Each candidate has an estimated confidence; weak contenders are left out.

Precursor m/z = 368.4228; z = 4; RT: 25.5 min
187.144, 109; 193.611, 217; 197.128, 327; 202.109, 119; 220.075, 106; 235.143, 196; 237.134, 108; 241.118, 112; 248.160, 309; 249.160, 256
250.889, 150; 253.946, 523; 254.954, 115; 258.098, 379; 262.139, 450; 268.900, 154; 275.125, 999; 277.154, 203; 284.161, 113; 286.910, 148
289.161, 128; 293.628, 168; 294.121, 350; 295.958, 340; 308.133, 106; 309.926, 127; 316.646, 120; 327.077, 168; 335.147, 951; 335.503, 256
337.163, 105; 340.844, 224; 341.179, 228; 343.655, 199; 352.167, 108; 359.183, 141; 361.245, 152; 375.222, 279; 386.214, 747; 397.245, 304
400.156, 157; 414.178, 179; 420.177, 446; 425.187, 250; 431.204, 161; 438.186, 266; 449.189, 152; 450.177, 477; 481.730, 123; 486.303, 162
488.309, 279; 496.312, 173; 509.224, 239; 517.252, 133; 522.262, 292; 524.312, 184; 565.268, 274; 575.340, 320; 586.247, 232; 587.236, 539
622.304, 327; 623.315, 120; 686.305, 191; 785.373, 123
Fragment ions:
  335.147 y2 +C[+57.0215]R
  450.177 y3 +N[+0.9840]
  587.236 y4 +H
  294.121 y4(2+)
  686.305 y5 +V
  343.655 y5(2+)
  425.187 y6(2+) +Y
  481.730 y7(2+) +L
  517.252 y8(2+) +A
  275.125 b2 +HH
  438.186 b3 +Y
  509.224 b4 +A
  622.304 b5 +L
  785.373 b6 +Y
  420.177 b3-H2O
Candidates, best first:
1. HHYALYVHN[+0.9840]C[+57.0215]R [almost certain, 99%]
Monoisotopic mass: 1469.6623 Da; Mass error: -0.1 ppm; Protein match: Calsyntenin-2 (CLSTN2, Q9H4D0); Organism: Homo sapiens; Residues the ladder does not order: C10-R11

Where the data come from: organism=Homo sapiens. Sample conditions: material: exosomes (extracellular vesicles) from AML blasts; clinical group: acute myeloid leukemia; method: LC-MS/MS, Q Exactive. Enzyme used for proteolysis: trypsin. Fragmentation was done with HCD.